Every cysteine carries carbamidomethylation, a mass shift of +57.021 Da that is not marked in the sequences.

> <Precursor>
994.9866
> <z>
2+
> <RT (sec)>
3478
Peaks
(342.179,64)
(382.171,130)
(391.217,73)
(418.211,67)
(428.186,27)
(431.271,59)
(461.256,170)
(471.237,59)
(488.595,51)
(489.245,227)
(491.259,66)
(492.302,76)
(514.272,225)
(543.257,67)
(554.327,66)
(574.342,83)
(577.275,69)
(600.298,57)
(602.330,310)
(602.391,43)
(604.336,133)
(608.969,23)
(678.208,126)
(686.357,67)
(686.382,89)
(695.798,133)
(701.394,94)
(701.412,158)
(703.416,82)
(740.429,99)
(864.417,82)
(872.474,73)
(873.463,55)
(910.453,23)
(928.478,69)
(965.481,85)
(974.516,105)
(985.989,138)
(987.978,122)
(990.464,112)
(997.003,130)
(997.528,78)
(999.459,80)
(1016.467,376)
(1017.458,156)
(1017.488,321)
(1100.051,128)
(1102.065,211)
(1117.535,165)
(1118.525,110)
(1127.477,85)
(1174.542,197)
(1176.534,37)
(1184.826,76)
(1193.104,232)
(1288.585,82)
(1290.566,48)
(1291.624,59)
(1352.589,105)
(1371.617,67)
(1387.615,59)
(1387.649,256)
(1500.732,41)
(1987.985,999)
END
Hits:
- AAQFALVNGTPGGTSSYGYK, 90%
PTMs: none; Precursor mass error: -2.7 ppm; Explained intensity: 27%; Bonds covered: 7 of 19; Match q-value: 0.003; Protein: Starch-binding associating with outer membrane (SAMN05444388_101373, A0A1M5GES7); Protein positions: 237-256; Protein's organism: Flavobacterium johnsoniae; Specificity: one end was not made by the enzyme
Fragment annotation:
- 418.211: b4
- 471.237: b5-H2O
- 489.245: b5
- 602.330: b6
- 701.394: b7
- 872.474: b9
- 985.989: precursor-H2O(2+)
- 999.459: y10-NH3
- 1016.467: y10
- 1117.535: y11
- 1174.542: y12
- 1288.585: y13
- 1387.649: y14
- 1500.732: y15

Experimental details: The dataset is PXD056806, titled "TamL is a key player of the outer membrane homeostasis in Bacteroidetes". organism=Flavobacterium johnsoniae. Experimental condition: medium: CYE medium. The peptides result from digestion with trypsin. Acquisition was done on timsTOF Pro.